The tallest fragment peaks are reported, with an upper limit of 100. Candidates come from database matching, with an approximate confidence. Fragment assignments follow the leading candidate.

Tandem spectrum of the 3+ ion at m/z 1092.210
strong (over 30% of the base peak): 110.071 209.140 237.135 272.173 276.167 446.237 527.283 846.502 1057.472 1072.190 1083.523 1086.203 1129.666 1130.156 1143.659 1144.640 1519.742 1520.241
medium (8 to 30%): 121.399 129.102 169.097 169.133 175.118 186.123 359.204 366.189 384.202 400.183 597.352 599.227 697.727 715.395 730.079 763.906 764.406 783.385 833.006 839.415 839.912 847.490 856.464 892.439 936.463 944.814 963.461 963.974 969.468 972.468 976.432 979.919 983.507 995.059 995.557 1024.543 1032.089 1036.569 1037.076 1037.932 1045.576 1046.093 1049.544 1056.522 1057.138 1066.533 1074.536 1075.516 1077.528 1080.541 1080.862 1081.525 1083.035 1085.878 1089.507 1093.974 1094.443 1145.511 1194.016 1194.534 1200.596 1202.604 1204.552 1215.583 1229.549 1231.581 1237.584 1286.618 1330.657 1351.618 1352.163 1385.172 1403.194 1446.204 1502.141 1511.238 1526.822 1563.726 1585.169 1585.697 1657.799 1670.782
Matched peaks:
  175.118 y_1 +R
  272.173 y_2 +P
  976.432 y_8
  1089.507 y_9 +I
  1202.604 y_10 +I
  715.395 y_12 2+ +VK
  1526.822 y_13 +P
  763.906 y_13 2+
  856.464 y_15 2+ +GK
  1446.204 y_25 2+
  1519.742 y_26 2+ +F
  237.135 b_2 +HV
  384.202 b_3 +F
  1057.472 b_9
  1204.552 b_10 +F
  1352.163 b_24 2+
  1286.618 y_22-NH3 2+
  1511.238 y_26-NH3 2+
  366.189 b_3-H2O
  963.974 b_17-H2O 2+
  209.140 a_2
  1086.203 p-H2O 3+
  110.071 immonium H
  764.406 y_13 2+ 13C
  1520.241 y_26 2+ 13C
Peptide: HVFSTNQENFLMDGKPVKIISGEMHYPR
Estimated confidence: fairly high
Modified residues: none; Formula: C146H224N40O42S2; Monoisotopic mass: 3273.6063 Da; Protein match: Beta-galactosidase (Amuc_1686, B2UM60); Location: 32-59; Taxon: Akkermansia muciniphila

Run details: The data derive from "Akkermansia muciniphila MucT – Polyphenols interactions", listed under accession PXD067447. Sampled organism(s): Akkermansia muciniphila ATCC BAA-835. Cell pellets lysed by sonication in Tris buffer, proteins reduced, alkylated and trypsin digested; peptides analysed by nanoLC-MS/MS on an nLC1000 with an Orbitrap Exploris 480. Conditions of this sample: strain: MucT (ATCC BAA-835); material: cells; medium: basal medium; treatment: vehicle control; time: 21 h. Proteolytic enzyme: trypsin. The mass spectrometer used was Orbitrap Exploris 480, with HCD as the fragmentation method.